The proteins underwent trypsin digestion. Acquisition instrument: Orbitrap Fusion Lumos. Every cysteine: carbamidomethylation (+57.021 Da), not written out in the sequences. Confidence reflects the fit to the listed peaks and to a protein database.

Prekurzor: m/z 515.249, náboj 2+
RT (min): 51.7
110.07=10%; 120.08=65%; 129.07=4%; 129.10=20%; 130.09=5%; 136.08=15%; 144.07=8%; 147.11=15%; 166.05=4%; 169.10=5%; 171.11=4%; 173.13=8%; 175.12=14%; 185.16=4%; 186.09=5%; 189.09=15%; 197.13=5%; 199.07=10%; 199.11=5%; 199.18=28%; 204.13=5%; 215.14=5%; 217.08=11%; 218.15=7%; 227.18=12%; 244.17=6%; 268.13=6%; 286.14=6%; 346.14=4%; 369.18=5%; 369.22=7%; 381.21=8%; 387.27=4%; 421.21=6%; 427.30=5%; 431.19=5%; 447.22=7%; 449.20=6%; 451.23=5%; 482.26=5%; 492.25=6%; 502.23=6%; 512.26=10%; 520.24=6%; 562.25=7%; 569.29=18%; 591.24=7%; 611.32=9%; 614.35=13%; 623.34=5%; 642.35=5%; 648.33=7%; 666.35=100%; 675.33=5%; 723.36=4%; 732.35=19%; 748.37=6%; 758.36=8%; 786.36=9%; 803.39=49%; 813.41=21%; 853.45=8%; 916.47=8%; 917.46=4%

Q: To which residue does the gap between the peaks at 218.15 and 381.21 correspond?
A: Gap 163.06: tyrosine (Y), residue mass 163.06.

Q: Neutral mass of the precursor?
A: Result 1028.483 Da; calc: (m/z − 1.00728) × 2.

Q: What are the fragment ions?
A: y1 = 147.11 | y2 = 218.15 | y3 = 381.21 | y4 = 482.26 | y5 = 569.29 | y6 = 666.35 | y7 = 813.41 | b2 = 217.08 | y1-H2O = 129.10 | y1-NH3 = 130.09 | y6-H2O = 648.33 | b2-H2O = 199.07 | b3-H2O = 346.14 | a2 = 189.09 | internal PST-H2O = 268.13 | internal PST = 286.14 | internal PSTY = 449.20 | internal PSTYA = 520.24 | imm F = 120.08 | imm Y = 136.08

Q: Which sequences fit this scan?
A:
  DTFPSTYAK, 99%

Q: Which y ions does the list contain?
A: y1, y2, y3, y4, y5, y6 and y7.

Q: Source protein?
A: Uncharacterized protein (g.9705, A0A1B6FYH9, Cuerna arida), residues 9 to 17.